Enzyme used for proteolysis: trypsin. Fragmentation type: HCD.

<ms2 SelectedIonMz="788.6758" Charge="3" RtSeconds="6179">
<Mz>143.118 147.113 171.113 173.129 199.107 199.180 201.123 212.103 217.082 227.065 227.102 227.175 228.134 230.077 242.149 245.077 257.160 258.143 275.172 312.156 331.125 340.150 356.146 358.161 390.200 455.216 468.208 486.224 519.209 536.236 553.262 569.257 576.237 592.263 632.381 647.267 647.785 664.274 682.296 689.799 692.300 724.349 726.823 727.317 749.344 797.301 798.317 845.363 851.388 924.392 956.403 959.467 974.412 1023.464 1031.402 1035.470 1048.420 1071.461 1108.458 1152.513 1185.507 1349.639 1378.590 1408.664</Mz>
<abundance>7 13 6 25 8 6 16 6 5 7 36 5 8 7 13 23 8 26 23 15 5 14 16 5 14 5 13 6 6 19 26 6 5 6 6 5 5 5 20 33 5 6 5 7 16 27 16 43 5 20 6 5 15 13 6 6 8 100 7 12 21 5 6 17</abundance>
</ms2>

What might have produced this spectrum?
EDIQTDNYSLNPEYEYDQK
Posterior probability: 99%
Alternatives: none in contention

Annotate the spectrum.
147.11 y1, 173.13 internal SL-CO, 199.11 internal PE-CO, 201.12 internal SL, 212.10 internal NP, 217.08 a2, 227.07 b2-H2O, 227.10 internal PE, 228.13 internal LN, 230.08 internal DN, 242.15 internal IQ, 245.08 b2, 257.16 y2-H2O, 258.14 y2-NH3, 275.17 y2, 331.13 internal TDN, 340.15 b3-H2O, 358.16 b3, 390.20 y3, 468.21 b4-H2O, 486.22 b4, 519.21 internal PEYE, 536.24 y8++, 553.26 y4, 569.26 b5-H2O, 797.30 internal PEYEYD, 845.36 y6, 956.40 y7-H2O, 974.41 y7, 1048.42 b9-H2O, 1071.46 y8, 1185.51 y9